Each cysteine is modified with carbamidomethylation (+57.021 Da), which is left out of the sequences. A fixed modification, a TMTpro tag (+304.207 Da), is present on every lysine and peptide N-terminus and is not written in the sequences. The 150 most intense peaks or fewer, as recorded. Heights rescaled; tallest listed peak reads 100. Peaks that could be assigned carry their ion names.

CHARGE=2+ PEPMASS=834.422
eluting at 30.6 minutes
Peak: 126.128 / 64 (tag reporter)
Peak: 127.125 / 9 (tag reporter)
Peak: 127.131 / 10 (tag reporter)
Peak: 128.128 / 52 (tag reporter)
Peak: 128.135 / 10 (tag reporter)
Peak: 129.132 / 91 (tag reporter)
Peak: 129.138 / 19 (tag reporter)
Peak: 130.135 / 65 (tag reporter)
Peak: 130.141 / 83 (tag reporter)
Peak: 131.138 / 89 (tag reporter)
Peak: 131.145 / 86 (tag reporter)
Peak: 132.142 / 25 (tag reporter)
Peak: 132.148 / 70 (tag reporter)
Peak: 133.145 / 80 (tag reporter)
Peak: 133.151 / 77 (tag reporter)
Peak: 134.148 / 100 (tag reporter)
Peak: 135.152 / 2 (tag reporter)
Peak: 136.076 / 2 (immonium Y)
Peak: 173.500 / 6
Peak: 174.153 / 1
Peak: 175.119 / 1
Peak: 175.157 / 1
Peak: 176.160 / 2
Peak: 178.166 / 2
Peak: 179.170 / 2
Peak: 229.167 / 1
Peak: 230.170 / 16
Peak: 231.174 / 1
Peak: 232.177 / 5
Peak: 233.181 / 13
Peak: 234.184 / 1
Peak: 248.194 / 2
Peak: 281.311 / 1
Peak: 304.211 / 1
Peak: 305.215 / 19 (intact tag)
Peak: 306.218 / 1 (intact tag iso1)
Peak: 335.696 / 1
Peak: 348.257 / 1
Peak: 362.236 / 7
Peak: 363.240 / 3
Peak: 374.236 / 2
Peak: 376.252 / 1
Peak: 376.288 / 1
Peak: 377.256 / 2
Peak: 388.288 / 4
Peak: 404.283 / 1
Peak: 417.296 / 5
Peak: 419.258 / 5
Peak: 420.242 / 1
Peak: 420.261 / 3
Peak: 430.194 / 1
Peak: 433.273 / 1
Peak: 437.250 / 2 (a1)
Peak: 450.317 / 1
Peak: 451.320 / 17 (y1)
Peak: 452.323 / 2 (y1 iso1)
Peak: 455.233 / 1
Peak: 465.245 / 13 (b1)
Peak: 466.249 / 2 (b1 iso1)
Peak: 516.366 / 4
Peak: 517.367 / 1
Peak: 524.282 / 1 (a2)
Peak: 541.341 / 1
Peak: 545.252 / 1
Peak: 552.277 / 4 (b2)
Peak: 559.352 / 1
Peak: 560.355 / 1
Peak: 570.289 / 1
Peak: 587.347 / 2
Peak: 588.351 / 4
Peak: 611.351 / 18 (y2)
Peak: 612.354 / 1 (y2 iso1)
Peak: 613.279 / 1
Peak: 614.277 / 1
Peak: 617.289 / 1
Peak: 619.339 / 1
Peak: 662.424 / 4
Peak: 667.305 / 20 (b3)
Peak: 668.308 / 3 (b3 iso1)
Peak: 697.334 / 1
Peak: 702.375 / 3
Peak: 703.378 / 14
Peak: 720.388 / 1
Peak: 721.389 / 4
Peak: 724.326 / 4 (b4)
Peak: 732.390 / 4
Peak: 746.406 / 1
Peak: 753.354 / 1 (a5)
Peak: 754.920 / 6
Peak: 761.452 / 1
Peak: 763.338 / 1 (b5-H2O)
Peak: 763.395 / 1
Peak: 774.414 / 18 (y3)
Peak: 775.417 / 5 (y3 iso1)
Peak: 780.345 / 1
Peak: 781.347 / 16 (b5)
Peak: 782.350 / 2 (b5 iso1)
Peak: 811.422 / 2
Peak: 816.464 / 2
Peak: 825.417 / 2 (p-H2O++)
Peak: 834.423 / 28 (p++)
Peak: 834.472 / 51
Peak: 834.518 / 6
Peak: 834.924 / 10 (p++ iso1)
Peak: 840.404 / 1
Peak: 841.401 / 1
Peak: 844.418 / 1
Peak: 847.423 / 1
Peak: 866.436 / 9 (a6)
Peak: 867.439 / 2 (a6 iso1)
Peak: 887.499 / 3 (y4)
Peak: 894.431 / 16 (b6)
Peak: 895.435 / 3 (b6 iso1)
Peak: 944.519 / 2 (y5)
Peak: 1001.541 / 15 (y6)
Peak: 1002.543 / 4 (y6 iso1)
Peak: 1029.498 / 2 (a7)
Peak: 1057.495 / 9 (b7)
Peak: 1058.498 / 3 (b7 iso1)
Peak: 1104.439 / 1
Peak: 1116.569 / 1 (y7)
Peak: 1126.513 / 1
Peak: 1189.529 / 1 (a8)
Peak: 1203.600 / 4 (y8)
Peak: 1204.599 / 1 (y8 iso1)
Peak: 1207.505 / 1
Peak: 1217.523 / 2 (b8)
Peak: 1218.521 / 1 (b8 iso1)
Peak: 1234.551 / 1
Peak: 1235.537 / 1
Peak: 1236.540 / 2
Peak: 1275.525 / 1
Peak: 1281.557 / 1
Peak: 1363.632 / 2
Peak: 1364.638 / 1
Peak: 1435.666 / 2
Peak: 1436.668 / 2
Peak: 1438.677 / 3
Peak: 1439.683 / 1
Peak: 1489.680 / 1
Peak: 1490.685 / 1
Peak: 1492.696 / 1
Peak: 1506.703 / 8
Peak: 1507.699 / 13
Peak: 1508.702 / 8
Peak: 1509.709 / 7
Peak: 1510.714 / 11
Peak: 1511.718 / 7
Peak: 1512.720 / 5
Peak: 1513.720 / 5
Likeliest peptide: CSDGGIYCK
ID confidence: almost certain
Theoretical neutral mass: 1666.8304 Da | Intensity explained: 79% | Cleavages seen: 8 of 8 | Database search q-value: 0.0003 | Measured neutral mass: 1666.829 Da | Stretches of unproven order: none

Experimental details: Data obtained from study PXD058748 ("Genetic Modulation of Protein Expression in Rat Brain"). organism=Rattus norvegicus. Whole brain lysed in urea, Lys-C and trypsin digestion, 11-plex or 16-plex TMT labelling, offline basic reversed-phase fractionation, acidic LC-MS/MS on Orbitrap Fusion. Sample conditions: material: whole brain. Digestion enzyme: trypsin. Spectra were recorded on Orbitrap Fusion using HCD fragmentation.